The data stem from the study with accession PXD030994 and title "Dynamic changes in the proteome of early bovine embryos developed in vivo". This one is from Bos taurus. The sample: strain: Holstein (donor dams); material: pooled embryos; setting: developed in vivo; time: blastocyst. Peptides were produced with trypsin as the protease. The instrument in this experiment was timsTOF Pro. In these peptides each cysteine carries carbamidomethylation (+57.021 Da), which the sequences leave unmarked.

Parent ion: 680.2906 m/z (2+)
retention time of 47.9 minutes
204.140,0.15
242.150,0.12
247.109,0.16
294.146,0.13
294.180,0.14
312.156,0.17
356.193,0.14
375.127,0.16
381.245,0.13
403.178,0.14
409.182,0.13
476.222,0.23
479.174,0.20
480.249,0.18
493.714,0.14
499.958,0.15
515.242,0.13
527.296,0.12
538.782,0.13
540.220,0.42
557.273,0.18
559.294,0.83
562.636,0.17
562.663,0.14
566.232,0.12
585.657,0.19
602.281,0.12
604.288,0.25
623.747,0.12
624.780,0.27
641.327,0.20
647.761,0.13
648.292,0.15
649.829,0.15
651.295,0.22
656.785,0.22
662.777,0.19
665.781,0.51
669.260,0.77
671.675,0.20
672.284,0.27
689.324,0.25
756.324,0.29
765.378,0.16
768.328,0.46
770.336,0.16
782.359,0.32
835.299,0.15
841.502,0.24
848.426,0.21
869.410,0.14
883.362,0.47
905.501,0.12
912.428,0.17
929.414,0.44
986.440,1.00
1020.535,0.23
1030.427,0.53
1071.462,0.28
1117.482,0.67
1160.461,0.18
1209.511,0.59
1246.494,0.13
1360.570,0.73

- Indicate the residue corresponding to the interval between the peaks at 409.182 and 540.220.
  The two peaks differ by 131.038; this matches methionine (M), residue mass 131.040.

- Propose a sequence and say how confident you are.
  LSEFDVEMSM[+15.9949]R
Match confidence: 95%
Alternative assignments: none found

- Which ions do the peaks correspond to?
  [(669.260, "y5"), (1030.427, "y8"), (883.362, "y7"), (768.328, "y6"), (540.220, "y4"), (476.222, "y4-CH4SO"), (312.156, "b3-H2O"), (648.292, "precursor-CH4SO++"), (1246.494, "y10"), (409.182, "y3"), (623.747, "y10++")]

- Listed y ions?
  y3, y4, y5, y6, y7, y8 and y10.

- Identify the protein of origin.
  Thimet oligopeptidase (THOP1, Q1JPJ8), residues 105 to 115.